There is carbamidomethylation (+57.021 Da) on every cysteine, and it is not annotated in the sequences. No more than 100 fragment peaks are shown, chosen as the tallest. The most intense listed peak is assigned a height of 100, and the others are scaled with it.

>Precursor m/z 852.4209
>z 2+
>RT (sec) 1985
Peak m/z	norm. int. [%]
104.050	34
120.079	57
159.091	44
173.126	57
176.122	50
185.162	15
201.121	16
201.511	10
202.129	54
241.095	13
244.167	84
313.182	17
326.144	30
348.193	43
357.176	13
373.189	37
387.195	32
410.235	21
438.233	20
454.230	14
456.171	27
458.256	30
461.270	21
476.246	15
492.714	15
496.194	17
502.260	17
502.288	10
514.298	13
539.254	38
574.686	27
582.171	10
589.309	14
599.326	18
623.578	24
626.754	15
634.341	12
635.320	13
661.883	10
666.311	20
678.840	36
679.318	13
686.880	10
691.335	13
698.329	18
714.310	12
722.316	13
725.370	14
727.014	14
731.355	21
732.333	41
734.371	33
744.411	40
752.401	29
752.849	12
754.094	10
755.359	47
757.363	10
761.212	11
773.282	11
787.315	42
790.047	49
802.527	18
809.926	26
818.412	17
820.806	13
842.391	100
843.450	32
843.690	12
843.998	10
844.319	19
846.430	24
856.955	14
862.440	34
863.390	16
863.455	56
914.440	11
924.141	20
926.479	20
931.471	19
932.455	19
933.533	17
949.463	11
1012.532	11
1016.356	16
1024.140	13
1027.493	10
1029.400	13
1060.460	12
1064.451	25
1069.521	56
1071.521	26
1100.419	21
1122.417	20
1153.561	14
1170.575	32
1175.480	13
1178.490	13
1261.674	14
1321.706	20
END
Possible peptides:
  SIFWTNLSPNGGGEPK: medium, 75%
  something else: very low, 25%
Measured neutral mass: 1702.827 Da
Marked peaks: immonium F at 120.079, immonium W at 159.091, a2 at 173.126, b2 at 201.121, y2 at 244.167, internal PNGG at 326.144, b3 at 348.193, b5 at 635.320, y13^2+ at 678.840, b6-H2O at 731.355, b6-NH3 at 732.333, y8 at 755.359, y9 at 842.391, b7 at 862.440, b8-H2O at 931.471, b8-NH3 at 932.455, b8 at 949.463, y11 at 1069.521, y12-NH3 at 1153.561, y12 at 1170.575

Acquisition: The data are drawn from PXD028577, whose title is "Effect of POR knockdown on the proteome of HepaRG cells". The sample is from Homo sapiens. Recorded for this sample: strain: HepaRG; material: differentiated HepaRG cells. Digestion enzyme: trypsin. The instrument was 6550 iFunnel Q-TOF LC/MS.